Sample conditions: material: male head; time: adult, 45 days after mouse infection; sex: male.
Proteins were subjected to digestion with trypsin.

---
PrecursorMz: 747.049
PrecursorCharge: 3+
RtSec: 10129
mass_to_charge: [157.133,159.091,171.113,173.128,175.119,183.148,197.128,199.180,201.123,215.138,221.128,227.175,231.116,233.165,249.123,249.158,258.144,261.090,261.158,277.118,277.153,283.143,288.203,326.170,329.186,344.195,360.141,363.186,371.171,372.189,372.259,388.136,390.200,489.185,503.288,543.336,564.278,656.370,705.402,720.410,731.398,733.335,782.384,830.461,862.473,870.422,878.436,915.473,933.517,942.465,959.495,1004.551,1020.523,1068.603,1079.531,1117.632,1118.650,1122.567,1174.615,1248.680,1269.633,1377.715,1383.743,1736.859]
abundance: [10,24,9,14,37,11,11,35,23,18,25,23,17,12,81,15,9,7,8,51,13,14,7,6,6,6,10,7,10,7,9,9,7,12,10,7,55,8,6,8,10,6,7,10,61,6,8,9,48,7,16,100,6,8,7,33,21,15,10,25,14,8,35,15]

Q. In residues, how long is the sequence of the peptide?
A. Residues: 19.

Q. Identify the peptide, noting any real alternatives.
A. EFILTEEEMIAAGLKPYER, probability 99%

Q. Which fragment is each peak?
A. 171.113 [int GL]; 175.119 [y1]; 197.128 [int LT-H2O]; 199.180 [int IL-CO]; 215.138 [int LT]; 227.175 [int IL]; 233.165 [int FI-CO]; 249.123 [a2]; 261.090 [int EM]; 261.158 [int FI]; 277.118 [b2]; 360.141 [int TEE]; 372.189 [b3-H2O]; 388.136 [int EEE]; 390.200 [b3]; 489.185 [int TEEE]; 503.288 [b4]; 564.278 [y4]; 862.473 [y7]; 878.436 [b16-NH3 2+]; 933.517 [y8]; 959.495 [b17-H2O 2+]; 1004.551 [y9]; 1117.632 [y10]; 1248.680 [y11]; 1377.715 [y12]; 1736.859 [y15]

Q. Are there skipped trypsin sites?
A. None were missed.